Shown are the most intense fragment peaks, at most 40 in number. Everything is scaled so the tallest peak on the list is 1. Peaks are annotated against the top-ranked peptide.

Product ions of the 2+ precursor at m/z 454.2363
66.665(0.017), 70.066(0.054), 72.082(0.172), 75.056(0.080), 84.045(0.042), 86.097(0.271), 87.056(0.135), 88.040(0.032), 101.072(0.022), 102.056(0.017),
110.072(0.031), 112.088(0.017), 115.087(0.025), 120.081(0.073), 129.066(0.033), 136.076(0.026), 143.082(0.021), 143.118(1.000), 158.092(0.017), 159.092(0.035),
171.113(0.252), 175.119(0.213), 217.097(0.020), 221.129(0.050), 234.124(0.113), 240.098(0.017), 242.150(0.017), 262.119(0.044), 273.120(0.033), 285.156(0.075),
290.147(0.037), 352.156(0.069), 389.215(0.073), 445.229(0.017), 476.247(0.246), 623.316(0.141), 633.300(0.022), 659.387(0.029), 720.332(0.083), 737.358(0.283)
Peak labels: 143.118 a2+, 737.358 y6+, 86.097 imm L/I, 171.113 b2+, 476.247 y4+, 175.119 y1+, 72.082 imm V, 623.316 y5+, 87.056 imm N, 234.124 int(NF-CO), 720.332 y6-NH3+, 285.156 b3+, 389.215 y3+, 120.081 imm F, 262.119 int(NF), 290.147 y2+, 273.120 y2-NH3+, 88.040 imm D, 445.229 prec-H2O++, 158.092 y1-NH3+, 112.088 imm R-NH3
Likeliest peptide: GINFSVDR
Conf.: confident, 99%
Mods: none; Chemical formula: C39H62N12O13; Share of listed intensity explained: 84%; Cleavages seen: 6 of 7; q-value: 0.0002; Protein match: ABC transporter related protein (Pden_1667, A1B2M0); Position in protein: 35-42; Species: Paracoccus denitrificans; Residues whose order the peaks leave open: G1-I2

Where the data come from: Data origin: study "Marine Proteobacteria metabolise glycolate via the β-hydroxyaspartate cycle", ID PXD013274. This sample is of Paracoccus denitrificans PD1222 origin. Experimental condition: strain: PD1222; material: cells; time: mid-exponential phase; extract: SDS lysate, tryptic peptides (SP3). Enzyme: trypsin. Data acquired on Q Exactive.